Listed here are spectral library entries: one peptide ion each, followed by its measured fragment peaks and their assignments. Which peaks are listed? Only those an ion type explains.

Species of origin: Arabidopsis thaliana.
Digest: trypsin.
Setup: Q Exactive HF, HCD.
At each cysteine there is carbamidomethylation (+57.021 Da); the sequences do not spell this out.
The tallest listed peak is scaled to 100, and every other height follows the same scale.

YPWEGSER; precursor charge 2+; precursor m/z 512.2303
102.06	14	immonium E
136.08	72	immonium Y
159.09	85	immonium W
175.12	25	y1
233.13	29	a2
256.14	16	internal-PW-CO
261.12	17	b2
284.14	23	internal-PW
288.13	3	internal-WE-CO
316.13	5	internal-WE
373.66	9	y6-NH3^2
382.17	4	y6^2
413.18	6	internal-PWE
430.70	100	y7^2
448.21	41	y4
559.24	5	y5-H2O
576.24	3	b4
577.26	64	y5
763.34	88	y6
860.39	23	y7
Estimated confidence: 0.99

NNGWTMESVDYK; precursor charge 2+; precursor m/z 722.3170
129.10	23	y1-H2O
130.09	8	y1-NH3
136.08	9	immonium Y
147.11	19	y1
159.09	24	immonium W
201.10	7	a2
212.07	33	b2-NH3
229.09	84	b2
268.10	8	b3-H2O
269.09	16	b3-NH3
286.11	55	b3
310.18	50	y2
358.15	3	internal-NGW
425.20	29	y3
444.20	14	a4
455.16	4	b4-NH3
472.19	9	b4
524.27	9	y4
555.23	4	b5-H2O
611.31	32	y5
713.31	4	p-H2O^2
713.80	3	p-NH3^2
740.35	29	y6
871.39	45	y7
972.43	100	y8
1158.51	29	y9
1215.53	40	y10
Estimated confidence: 0.99